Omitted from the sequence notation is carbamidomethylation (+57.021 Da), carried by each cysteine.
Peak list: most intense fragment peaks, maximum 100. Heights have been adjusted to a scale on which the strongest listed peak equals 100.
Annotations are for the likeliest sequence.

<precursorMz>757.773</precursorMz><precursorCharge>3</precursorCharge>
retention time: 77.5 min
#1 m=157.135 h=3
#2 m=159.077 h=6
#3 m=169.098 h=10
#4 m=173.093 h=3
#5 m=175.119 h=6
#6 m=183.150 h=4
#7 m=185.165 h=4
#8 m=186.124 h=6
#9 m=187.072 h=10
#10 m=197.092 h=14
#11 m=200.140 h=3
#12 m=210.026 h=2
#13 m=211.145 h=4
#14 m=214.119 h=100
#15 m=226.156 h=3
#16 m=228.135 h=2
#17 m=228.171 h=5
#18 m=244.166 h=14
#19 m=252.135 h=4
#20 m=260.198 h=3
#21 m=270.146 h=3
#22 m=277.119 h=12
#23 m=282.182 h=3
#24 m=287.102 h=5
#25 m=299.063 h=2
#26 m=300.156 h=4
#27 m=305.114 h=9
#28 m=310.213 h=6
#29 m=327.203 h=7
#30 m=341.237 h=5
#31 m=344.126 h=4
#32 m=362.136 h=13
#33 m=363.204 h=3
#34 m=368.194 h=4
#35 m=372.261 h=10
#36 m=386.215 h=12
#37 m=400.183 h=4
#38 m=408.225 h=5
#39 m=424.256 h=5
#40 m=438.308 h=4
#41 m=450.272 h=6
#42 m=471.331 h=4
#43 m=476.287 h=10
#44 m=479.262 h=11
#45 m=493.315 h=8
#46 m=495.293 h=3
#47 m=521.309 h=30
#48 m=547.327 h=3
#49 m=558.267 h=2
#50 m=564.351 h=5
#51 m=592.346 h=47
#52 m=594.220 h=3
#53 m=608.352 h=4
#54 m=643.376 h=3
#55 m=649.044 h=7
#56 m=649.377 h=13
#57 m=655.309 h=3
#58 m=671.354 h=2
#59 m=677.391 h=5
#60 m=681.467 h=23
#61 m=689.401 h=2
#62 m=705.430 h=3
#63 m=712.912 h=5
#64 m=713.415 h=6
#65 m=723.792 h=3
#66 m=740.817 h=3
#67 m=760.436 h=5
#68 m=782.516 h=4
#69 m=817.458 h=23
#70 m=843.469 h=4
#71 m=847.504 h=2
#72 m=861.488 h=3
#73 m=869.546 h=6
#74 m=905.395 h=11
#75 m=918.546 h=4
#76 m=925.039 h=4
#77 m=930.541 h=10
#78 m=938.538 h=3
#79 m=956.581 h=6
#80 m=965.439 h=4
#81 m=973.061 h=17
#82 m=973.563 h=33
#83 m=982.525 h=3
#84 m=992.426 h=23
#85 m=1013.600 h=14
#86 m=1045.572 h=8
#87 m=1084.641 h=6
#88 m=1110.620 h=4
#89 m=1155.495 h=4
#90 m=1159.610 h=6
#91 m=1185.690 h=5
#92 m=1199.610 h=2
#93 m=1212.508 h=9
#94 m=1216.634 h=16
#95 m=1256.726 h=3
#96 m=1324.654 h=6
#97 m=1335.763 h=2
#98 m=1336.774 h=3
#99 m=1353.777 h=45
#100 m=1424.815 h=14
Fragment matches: 244.166 [y2] | 372.261 [y3] | 471.331 [y4] | 681.467 [y6] | 341.237 [y6^2] | 782.516 [y7] | 869.546 [y8] | 956.581 [y9] | 1013.600 [y10] | 1084.641 [y11] | 1185.690 [y12] | 1256.726 [y13] | 1353.777 [y14] | 677.391 [y14^2] | 1424.815 [y15] | 712.912 [y15^2] | 973.061 [y20^2] | 649.044 [y20^3] | 214.119 [b2] | 327.203 [b3] | 424.256 [b4] | 847.504 [b8] | 918.546 [b9] | 226.156 [y2-18] | 1335.763 [y14-18] | 197.092 [b2-17] | 186.124 [a2] | 252.135 [internal PAT-18] | 270.146 [internal PAT] | 310.213 [internal PIV] | 438.308 [internal PIVK] | 521.309 [internal PE[Dehydrated]AIK] | 592.346 [internal PE[Dehydrated]AIKA] | 649.377 [y20^3 iso1] | 713.415 [y15^2 iso1] | 973.563 [y20^2 iso1] | 1336.774 [y14-18 iso1]
Candidates, best first: {"VNIPE[Dehydrated]AIKAPATAGSSTPIVKPK": "more likely than not"}

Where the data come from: The sample was prepared from Chlamydomonas reinhardtii. The digesting enzyme was trypsin. Instrument: Orbitrap Exploris 480.